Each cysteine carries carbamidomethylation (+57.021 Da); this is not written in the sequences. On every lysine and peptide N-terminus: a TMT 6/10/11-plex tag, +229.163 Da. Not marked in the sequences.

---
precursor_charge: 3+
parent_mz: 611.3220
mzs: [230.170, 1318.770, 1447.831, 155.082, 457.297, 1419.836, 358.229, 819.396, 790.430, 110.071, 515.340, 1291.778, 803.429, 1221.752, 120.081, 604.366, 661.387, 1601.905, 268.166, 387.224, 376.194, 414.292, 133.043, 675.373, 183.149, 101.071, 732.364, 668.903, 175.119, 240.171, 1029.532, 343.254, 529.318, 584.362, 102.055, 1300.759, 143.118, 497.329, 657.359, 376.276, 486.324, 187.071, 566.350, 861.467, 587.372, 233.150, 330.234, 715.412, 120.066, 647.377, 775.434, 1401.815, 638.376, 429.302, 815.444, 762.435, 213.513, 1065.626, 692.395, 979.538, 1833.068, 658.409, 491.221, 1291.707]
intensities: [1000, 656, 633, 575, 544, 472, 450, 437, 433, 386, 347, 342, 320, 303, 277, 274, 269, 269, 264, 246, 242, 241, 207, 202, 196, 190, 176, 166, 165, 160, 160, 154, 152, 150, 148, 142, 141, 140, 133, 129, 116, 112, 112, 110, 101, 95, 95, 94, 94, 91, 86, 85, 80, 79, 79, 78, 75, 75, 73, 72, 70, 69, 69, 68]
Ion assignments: 175.119: y1 +R, 376.194: y3 +NS, 491.221: y4 +D, 732.364: y7 +GAL, 819.396: y8 +S, 1029.532: y10 +PL, 343.254: b1 +I, 414.292: b2 +A, 515.340: b3 +T, 675.373: b4 +C, 803.429: b5 +Q, 497.329: b3-H2O, 657.359: b4-H2O, 647.377: a4, 775.434: a5, 101.071: imm(Q), 133.043: imm(C(cam)), 230.170: cleaved tag
Proposed sequence: IATCQPLSGALDNSR
Estimated probability: 99%
PTMs: only the fixed ones
Calculated monoisotopic mass: 1830.9461 Da
Intensity explained: 31%
Bond coverage: 10 of 14
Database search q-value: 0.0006
Protein match: Prominin-2 (PROM2, Q8N271)
Location: 753-767
Order not fixed by the main ion series: P6-L7, G9-L11, N13-S14

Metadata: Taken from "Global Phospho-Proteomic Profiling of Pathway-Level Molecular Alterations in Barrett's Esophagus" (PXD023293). The origin of the sample is Homo sapiens. Conditions of this sample: material: esophageal biopsy; multiplexed: Barrett's esophagus, paired adjacent normal and non-Barrett's control biopsies. Digestion: trypsin. What were the spectra measured on? Q Exactive HF-X. The software merged each recognised isotope cluster into one peak at charge 1.